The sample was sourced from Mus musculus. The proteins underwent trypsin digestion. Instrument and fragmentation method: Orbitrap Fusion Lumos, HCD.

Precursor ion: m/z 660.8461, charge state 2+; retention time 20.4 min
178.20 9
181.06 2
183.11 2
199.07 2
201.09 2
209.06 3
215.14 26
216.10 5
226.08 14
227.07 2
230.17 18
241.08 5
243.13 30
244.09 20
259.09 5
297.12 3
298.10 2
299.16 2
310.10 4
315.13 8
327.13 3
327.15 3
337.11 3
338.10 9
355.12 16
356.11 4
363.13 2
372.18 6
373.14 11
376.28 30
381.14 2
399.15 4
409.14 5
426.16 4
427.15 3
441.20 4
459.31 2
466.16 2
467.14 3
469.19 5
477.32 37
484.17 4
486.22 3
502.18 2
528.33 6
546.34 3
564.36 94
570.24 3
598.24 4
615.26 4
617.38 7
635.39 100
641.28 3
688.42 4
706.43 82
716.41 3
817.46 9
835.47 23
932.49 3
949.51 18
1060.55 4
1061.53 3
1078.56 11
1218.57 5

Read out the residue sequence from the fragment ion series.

Charge 2+ and m/z 660.8461 put the neutral mass of the precursor at 1319.678 Da.

From the C-terminus, the y series, with water plus one proton (19.018) as its origin:
y1 376.28: +357.26 = K(+229.16)
y2 477.32: +101.04 = T
y3 564.36: +87.04 = S
y4 635.39: +71.03 = A
y5 706.43: +71.04 = A
y6 835.47: +129.04 = E
y7 949.51: +114.04 = N
y8 1078.56: +129.05 = E
Between the last y ion and the whole peptide (MH+): 242.12 = a gap consistent with E + L/I

The b-ion series, read from the N-terminus, with a start of 1.007 (one proton):
b2 243.13: +242.12 = a gap consistent with E + L/I
b3 372.18: +129.05 = E
b4 486.22: +114.04 = N
b5 615.26: +129.04 = E

What the steps support is <242.12>ENEAASTK[+229.1629]; they leave the rest open.

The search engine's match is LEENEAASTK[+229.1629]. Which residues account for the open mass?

242.12: LE, 242.127 by calculation
The whole peptide comes to 1319.677 Da, against 1319.678 measured.

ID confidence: 0.99
Assignments:
y(4) 635.39
y(3) 564.36
y(5) 706.43
y(2) 477.32
b(2) 243.13
y(1) 376.28
a(2) 215.14
y(6) 835.47
internal EN 244.09
y(7) 949.51
tag ion 230.17
internal EEN-H2O 355.12
internal EN-H2O 226.08
internal EEN 373.14
y(8) 1078.56
y(6)-H2O 817.46
internal NEA 315.13
y(4)-H2O 617.38
b(3) 372.18
internal EE 259.09
b(4)-NH3 469.19
internal EE-H2O 241.08
internal EN-CO 216.10
y(5)-H2O 688.42
b(5) 615.26
b(5)-NH3 598.24
y(8)-H2O 1060.55
internal NEA-H2O 297.12
b(4) 486.22
y(3)-H2O 546.34
y(7)-NH3 932.49
y(8)-NH3 1061.53
internal EENE 502.18
internal EA 201.09
y(2)-H2O 459.31